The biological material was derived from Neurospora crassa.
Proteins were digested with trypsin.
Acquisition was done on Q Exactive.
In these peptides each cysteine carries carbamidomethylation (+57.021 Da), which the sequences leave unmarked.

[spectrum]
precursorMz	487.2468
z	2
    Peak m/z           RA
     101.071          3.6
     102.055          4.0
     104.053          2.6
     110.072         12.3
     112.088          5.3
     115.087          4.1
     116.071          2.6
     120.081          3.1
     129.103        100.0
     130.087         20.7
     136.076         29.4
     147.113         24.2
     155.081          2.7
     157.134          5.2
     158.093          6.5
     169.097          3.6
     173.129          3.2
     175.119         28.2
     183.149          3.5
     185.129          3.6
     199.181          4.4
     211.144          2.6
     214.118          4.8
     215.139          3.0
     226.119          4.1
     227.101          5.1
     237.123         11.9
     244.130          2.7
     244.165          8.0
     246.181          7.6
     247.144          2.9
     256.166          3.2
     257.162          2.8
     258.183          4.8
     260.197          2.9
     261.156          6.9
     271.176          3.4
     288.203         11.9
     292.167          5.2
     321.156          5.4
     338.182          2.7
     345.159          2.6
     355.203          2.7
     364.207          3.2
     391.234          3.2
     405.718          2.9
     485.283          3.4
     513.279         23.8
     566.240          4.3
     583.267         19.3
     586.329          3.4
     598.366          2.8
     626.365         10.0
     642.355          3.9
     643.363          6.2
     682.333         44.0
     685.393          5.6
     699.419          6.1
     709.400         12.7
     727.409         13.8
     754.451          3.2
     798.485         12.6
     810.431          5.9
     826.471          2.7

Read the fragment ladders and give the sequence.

The precursor has m/z 487.2468 and charge 2+, which gives a neutral mass of 972.479 Da.

Reading the y ions from the C-terminus, with water plus a proton (19.018) as the start:
y1 175.119: +156.101 = R
y2 338.182: +163.063 = Y
y4 583.267: +245.085 = a gap, perhaps M + N
y5 682.333: +99.066 = V
y6 810.431: +128.098 = K
Step from the last y ion to MH+: 163.06 = Y

From the N-terminus, the b series, with one proton (1.007) as its origin:
b2 292.167: +291.160 = a gap, perhaps K + Y
b3 391.234: +99.067 = V

Putting the steps together: YKV<245.085>YR. This is not a full sequence.

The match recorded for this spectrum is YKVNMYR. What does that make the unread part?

Gap 245.085 -> NM (245.083)
Total: 972.485 Da calculated, 972.479 Da from the precursor.

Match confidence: 0.90
Peak identities: {"y1+ +R": 175.12, "y2+ +Y": 338.18, "y4+ +NM": 583.27, "y5+ +V": 682.33, "y6+ +K": 810.43, "y6++": 405.72, "b2+ +YK": 292.17, "b3+ +V": 391.23, "y1-NH3+": 158.09, "y2-NH3+": 321.16, "y4-NH3+": 566.24, "int. VNM": 345.16, "immonium M": 104.05, "immonium R-NH3": 112.09, "immonium Y": 136.08}